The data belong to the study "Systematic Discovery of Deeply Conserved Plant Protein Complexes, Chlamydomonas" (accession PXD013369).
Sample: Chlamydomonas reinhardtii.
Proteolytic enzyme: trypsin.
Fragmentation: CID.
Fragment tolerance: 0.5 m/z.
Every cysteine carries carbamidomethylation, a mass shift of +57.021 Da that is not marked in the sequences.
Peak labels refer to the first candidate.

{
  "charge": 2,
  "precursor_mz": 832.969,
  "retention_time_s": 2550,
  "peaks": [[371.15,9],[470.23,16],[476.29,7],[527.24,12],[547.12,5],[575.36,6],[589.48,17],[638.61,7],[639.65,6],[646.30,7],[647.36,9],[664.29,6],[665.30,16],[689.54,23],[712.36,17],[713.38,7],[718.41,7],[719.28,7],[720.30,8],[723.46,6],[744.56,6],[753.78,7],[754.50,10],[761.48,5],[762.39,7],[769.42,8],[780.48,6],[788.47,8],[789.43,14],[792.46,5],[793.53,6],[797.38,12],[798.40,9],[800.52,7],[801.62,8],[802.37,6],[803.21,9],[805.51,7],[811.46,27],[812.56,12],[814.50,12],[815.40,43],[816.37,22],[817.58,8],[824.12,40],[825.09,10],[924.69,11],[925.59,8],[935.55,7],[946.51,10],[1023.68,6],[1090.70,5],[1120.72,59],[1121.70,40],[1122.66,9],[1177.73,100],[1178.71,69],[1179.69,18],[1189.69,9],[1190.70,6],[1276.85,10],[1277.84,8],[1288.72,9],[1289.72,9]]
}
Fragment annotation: 371.15 b4-H2O, 470.23 b5-H2O, 476.29 y4, 527.24 b6-H2O, 575.36 y5, 589.48 y11(2+), 689.54 y13(2+), 712.36 y6, 723.46 b8-H2O, 780.48 y15-H2O(2+), 789.43 y15(2+), 793.53 y7-H2O, 811.46 y7, 812.56 y7 iso1, 824.12 precursor-H2O(2+), 924.69 y8, 935.55 b10-H2O, 1023.68 y9, 1090.70 b11, 1120.72 y10, 1121.70 y10 iso1, 1177.73 y11, 1178.71 y11 iso1, 1189.69 b12, 1190.70 b12 iso1, 1276.85 y12, 1277.84 y12 iso1, 1288.72 b13, 1289.72 b13 iso1
Peptide matches:
- SAETVGPVLVHVVTEK [fairly high, 90%]
PTMs: none
Molecular formula: C74H125N19O24
Calculated monoisotopic mass: 1663.9145 Da
Share of listed intensity explained: 63%
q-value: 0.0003
Source protein: 1-deoxy-D-xylulose-5-phosphate synthase (dxs, O81954)
Location: 354-369
Taxon: Chlamydomonas reinhardtii
Order taken from the database: A2-E3, T14-K16